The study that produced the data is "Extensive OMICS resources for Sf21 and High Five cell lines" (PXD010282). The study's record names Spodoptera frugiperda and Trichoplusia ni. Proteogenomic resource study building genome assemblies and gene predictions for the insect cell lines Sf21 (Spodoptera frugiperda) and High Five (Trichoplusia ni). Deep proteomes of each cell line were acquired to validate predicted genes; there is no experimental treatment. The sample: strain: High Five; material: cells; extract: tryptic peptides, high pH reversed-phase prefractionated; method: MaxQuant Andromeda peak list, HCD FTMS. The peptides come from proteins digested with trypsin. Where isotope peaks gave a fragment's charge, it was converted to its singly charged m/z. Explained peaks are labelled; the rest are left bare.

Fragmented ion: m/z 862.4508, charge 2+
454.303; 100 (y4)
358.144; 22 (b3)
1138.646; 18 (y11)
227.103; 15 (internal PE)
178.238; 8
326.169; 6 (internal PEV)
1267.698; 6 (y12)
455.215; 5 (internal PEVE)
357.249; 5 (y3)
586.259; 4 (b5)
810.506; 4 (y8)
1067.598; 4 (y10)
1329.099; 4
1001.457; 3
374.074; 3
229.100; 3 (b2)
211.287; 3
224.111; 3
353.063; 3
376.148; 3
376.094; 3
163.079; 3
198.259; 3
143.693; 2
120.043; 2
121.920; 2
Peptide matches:
1) MPEVEAEQSGIVPPIK: very strong
Calculated mass: 1722.8862 Da | Precursor mass error: +0.5 ppm | Intensity explained: 81% | Bonds covered: 8 of 15 | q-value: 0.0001 | Protein's organism: Trichoplusia ni | Measured neutral mass: 1722.887 Da | Residues whose order the peaks leave open: M1-P2, E7-Q8, S9-V12, P14-K16